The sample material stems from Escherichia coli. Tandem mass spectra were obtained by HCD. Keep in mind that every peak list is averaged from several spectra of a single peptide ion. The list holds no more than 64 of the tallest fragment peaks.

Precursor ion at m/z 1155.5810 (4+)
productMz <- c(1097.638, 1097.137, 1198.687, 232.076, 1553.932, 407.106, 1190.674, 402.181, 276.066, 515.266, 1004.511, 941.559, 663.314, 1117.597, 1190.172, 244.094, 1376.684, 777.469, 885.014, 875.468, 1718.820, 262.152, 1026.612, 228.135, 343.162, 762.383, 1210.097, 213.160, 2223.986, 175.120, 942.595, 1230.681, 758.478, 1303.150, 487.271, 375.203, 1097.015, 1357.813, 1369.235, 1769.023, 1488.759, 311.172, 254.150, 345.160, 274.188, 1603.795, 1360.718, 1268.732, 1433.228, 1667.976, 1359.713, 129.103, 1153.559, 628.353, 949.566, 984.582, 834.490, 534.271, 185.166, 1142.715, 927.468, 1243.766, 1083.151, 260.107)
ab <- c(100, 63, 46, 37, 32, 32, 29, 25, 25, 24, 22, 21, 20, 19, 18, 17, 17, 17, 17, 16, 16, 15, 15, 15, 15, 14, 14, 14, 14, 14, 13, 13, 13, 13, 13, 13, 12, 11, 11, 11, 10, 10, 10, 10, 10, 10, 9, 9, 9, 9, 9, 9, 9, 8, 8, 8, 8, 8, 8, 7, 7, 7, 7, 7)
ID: INFMQIAAGFGLETC[Carbamidomethyl]DLN[Deamidated]N[Deamidated]EADPQAALQEIINRPGPALIHVR, probability 0.25; INFMQIAAGFGLETC[Carbamidomethyl]DLN[Deamidated]NEADPQAALQEIIN[Deamidated]RPGPALIHVR, probability 0.15; INFMQIAAGFGLETC[Carbamidomethyl]DLNN[Deamidated]EADPQAALQEIIN[Deamidated]RPGPALIHVR, probability 0.15; anything else, probability 0.45
Peaks accounted for under the best match: {"175.120": "y1", "228.135": "b2", "274.188": "y2", "375.203": "b3", "984.582": "y18(2+)", "1097.137": "y20(2+)", "1097.638": "y20(2+) isotope", "1190.172": "y22(2+)", "1190.674": "y22(2+) isotope", "1360.718": "y25-18(2+)"}